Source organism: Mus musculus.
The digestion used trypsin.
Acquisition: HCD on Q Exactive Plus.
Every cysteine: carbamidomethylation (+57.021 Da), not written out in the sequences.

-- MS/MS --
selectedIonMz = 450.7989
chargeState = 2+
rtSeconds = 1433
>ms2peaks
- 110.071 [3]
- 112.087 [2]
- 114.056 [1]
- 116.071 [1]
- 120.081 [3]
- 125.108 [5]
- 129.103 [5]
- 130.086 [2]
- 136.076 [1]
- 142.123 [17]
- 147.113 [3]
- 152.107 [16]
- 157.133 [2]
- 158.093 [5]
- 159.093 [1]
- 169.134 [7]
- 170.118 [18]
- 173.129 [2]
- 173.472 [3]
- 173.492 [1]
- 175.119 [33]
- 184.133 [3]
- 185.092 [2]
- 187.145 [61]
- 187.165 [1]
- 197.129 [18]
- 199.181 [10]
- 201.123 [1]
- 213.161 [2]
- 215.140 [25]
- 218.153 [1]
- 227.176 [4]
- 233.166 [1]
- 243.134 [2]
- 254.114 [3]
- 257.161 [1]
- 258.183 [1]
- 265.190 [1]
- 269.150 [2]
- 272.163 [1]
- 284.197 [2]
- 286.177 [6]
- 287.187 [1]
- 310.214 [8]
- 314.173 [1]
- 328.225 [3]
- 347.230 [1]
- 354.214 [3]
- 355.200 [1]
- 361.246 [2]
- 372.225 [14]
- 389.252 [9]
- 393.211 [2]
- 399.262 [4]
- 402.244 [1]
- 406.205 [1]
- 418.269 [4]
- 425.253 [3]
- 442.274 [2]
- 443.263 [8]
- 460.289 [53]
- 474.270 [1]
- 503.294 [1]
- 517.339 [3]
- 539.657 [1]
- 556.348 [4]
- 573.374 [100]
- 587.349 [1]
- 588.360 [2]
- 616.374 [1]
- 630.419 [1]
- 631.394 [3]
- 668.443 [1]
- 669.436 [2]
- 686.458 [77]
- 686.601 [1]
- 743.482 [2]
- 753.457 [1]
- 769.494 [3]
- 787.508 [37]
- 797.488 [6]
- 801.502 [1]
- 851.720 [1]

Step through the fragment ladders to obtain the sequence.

At charge 2+, a precursor m/z of 450.7989 gives a neutral mass of 899.583 Da.

y ions read from the C-terminal end; the starting point is water plus a proton (19.018):
y1 175.119: +156.101 = R
y ion 389.252: +214.133 = possibly L/I + T (order not shown)
y ion 460.289: +71.037 = A
y ion 573.374: +113.085 = L/I
y ion 686.458: +113.084 = L/I
y ion 787.508: +101.050 = T
Step from the last y ion to MH+: 113.08 = L/I

b ions: N-terminus first, starting mass one proton (1.007):
b2 215.140: +214.133 = possibly L/I + T (order not shown)
b3 328.225: +113.085 = L/I

What the steps support is LTLLA(214.133 Da)R; they leave the rest open. L stands for leucine or isoleucine, which have the same mass.

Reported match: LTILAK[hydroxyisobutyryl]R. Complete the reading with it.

K[hydroxyisobutyryl] weighs 214.132, for the gap of 214.133.
Its calculated mass is 899.580 Da, and the precursor gives 899.583.

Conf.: 90%
Fragment annotation:
y4 573.374
y5 686.458
a2 187.145
y3 460.289
y6 787.508
y1 175.119
b2 215.140
b2-18 197.129
y2-17 372.225
int(IL-28) 199.181
y2 389.252
b3-18 310.214
y3-17 443.263
int(AK[hydroxyisobutyryl]) 286.177
y1-17 158.093
y4-17 556.348
int(LAK[hydroxyisobutyryl]) 399.262
int(IL) 227.176
y6-18 769.494
b3 328.225
y5-17 669.436
immonium R-17 112.087
int(AK[hydroxyisobutyryl]-28) 258.183